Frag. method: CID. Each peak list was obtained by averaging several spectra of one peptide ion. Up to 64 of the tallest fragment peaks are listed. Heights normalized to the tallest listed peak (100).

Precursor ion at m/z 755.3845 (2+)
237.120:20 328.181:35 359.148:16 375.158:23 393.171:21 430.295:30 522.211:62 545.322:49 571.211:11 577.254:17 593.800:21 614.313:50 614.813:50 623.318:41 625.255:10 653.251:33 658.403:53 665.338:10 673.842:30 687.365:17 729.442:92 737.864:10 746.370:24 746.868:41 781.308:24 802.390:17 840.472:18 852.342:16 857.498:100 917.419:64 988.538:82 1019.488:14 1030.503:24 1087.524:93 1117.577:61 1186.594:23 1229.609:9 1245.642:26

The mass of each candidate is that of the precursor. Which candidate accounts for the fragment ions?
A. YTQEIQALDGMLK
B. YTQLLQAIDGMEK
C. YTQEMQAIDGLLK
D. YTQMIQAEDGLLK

It is C, YTQEMQAIDGLLK.

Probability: 0.99
Ion assignments:
- 237.120: a2
- 359.148: int. TQE
- 375.158: b3-18
- 393.171: b3
- 430.295: y4
- 522.211: b4
- 545.322: y5
- 614.313: y11-18(2+)
- 614.813: y11-17(2+)
- 623.318: y11(2+)
- 625.255: a5
- 653.251: b5
- 658.403: y6
- 673.842: y12(2+)
- 729.442: y7
- 746.370: parent-18(2+)
- 746.868: parent-17(2+)
- 781.308: b6
- 840.472: y8-17
- 852.342: b7
- 857.498: y8
- 988.538: y9
- 1117.577: y10
- 1245.642: y11